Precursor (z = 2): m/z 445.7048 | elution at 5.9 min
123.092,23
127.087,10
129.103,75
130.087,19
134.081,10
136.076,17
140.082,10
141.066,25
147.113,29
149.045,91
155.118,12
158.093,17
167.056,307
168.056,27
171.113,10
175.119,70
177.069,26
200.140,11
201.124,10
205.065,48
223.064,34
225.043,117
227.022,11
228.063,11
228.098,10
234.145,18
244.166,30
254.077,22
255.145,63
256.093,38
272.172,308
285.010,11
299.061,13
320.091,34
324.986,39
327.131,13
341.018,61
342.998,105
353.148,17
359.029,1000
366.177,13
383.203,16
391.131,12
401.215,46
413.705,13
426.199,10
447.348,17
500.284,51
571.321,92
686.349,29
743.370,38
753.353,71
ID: M(ox)GDAVEPR
Estimated probability: 0.99
Modifications: oxidation on M1 | Chemical formula: C35H59N11O14S | Precursor error: -1.5 ppm | Matched intensity: 30% | Backbone bonds with an ion: 7 of 7 | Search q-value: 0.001 | Neutral mass: 889.395 Da | Order not fixed by the main ion series: none
Matched peaks:
141.066 → b2-CH4SO
158.093 → y1-NH3
175.119 → y1
177.069 → a2
205.065 → b2
255.145 → y2-NH3
256.093 → b3-CH4SO
272.172 → y2
320.091 → b3
327.131 → b4-CH4SO
383.203 → y3-H2O
391.131 → b4
401.215 → y3
413.705 → prec-CH4SO++
426.199 → b5-CH4SO
500.284 → y4
571.321 → y5
686.349 → y6
743.370 → y7

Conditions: Enzymatic digestion was performed using trypsin. Recorded with HCD fragmentation (instrument: Q Exactive HF).